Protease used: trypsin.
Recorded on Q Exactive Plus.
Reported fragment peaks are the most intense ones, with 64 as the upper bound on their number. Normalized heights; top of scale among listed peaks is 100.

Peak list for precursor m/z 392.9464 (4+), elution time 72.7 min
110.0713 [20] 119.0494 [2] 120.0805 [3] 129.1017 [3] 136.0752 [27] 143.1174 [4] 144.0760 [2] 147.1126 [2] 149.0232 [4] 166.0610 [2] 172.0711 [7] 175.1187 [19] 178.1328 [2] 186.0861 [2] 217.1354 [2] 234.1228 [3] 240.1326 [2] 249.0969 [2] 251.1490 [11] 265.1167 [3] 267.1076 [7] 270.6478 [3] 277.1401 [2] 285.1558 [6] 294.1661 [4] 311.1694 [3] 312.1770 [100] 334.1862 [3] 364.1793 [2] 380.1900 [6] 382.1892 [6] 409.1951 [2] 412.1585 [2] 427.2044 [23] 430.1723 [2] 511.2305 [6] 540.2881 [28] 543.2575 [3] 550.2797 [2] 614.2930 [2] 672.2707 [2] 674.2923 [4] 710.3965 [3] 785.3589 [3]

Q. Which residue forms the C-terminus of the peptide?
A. Arginine, written R.

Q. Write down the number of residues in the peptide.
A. 13 residues long.

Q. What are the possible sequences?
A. MLHEYANGLLDHR - 99%

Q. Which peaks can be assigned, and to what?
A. 110.0713: Imm-H | 136.0752: Imm-Y | 144.0760: NG-CO internal | 172.0711: NG internal | 175.1187: y1 | 186.0861: AN internal | 217.1354: a2 | 249.0969: HE-H2O internal | 251.1490: LH internal | 267.1076: HE internal | 270.6478: y4++ | 285.1558: NGL internal | 294.1661: y2-H2O | 312.1770: y2 | 364.1793: b3-H2O | 380.1900: LHE internal | 382.1892: b3 | 409.1951: y3-H2O | 412.1585: HEY-H2O internal | 427.2044: y3 | 430.1723: HEY internal | 511.2305: b4 | 540.2881: y4 | 543.2575: LHEY internal | 674.2923: b5 | 710.3965: y6

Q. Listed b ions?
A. b3, b4 and b5.

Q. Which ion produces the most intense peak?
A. The ion y2 gives the peak at m/z 312.1770; it corresponds to the last 2 residues (HR), charge 1+.

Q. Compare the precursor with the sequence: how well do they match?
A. The m/z calculates to 392.9464, so the error is 0.0 ppm.